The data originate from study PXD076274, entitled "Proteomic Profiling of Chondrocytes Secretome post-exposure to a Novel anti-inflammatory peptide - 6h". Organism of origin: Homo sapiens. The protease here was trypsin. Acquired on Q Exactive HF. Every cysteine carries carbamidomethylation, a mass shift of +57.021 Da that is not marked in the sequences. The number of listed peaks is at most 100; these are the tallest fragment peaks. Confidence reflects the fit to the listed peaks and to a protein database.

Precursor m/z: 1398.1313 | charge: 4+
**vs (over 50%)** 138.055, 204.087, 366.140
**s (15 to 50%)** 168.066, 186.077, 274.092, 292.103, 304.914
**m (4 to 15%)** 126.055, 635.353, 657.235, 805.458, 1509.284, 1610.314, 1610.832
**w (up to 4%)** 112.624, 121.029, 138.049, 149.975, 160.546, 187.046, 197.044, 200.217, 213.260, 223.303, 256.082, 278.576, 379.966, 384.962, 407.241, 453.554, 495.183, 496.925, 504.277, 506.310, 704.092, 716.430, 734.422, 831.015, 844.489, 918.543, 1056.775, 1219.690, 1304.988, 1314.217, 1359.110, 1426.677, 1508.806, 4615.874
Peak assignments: no assignments
First choice: unidentified
Observed mass: 5588.496 Da